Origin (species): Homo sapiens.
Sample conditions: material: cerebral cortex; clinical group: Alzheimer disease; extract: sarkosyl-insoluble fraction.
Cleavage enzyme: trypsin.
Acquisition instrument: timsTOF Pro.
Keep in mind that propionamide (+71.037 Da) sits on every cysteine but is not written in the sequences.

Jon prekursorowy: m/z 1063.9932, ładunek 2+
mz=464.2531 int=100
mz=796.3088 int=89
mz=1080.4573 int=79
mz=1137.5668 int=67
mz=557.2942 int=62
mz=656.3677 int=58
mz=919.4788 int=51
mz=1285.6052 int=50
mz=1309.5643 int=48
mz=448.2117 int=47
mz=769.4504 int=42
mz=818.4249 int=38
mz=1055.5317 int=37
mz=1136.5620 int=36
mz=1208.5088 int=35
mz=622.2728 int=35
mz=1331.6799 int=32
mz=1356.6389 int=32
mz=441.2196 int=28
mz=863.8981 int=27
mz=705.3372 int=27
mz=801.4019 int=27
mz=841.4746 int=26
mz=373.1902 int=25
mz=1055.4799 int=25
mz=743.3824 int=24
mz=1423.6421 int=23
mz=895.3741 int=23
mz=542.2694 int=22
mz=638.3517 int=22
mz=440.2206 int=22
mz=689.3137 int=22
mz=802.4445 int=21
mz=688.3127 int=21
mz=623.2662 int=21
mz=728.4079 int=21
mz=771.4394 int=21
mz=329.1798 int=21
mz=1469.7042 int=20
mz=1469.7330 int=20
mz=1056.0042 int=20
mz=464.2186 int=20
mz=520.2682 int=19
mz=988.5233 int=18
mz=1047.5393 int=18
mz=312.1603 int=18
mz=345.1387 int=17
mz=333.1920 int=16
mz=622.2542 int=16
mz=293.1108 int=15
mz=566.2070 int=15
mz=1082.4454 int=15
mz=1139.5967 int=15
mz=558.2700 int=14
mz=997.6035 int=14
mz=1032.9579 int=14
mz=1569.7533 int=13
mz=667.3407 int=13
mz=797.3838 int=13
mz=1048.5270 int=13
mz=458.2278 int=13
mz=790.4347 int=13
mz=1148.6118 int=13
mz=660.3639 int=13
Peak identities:
796.31: y6
1080.46: y9
919.48: b9
1309.56: y11
448.21: y4
818.42: b8
1208.51: y10
1331.68: b13
705.34: b7
801.40: b8-NH3
373.19: b4
1055.48: p-NH3 2+
895.37: y7
688.31: b7-NH3
1047.54: b10
333.19: y3
622.25: y5
558.27: b6
Proposed peptide: GALMANFLTQGQVCCN(+0.98)GTR
Probability correct: 0.95
Precursor error: +0.5 ppm
Matched intensity: 35%
Bonds covered: 11 of 18
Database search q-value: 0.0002
Neutral mass: 2125.972 Da
Residues the ladder does not order: G1-M4, A5-N6, G11-Q12, G17-R19